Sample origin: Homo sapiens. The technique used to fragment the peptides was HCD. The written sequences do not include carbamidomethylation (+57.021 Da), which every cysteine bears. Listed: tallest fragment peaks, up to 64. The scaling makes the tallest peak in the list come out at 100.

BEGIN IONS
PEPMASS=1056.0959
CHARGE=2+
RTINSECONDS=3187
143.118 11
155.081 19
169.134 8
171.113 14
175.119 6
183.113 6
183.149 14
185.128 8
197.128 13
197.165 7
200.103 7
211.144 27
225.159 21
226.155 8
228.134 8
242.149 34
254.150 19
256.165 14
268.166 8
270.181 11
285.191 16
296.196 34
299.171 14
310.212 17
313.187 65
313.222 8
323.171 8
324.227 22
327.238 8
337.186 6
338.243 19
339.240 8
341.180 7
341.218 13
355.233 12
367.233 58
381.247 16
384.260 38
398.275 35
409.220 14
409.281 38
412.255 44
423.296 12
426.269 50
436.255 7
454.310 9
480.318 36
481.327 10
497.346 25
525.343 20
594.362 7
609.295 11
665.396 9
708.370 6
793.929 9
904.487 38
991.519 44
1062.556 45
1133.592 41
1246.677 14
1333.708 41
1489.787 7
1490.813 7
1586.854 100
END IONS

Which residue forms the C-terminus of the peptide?
R, arginine.

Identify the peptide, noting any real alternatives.
VGLAALPGVSLAASPVVAEYAR
Probability correct: 0.99
Runners-up: none in contention

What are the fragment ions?
175.12 is y1+, 409.22 is y3+, 609.30 is y5+, 708.37 is y6+, 904.49 is y8+, 991.52 is y9+, 1062.56 is y10+, 1133.59 is y11+, 1246.68 is y12+, 1333.71 is y13+, 1489.79 is y15+, 1586.85 is y16+, 793.93 is y16++, 270.18 is b3+, 341.22 is b4+, 412.26 is b5+, 525.34 is b6+, 313.22 is a4+, 384.26 is a5+, 497.35 is a6+, 242.15 is internal GLA, 254.15 is internal PGV, 256.17 is internal LAA, 268.17 is internal LPG, 296.20 is internal PVV, 313.19 is internal GLAA, 341.18 is internal PGVS, 367.23 is internal LPGV

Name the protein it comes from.
Lck-interacting transmembrane adapter 1 (LIME1, Q9H400), residues 148 to 169.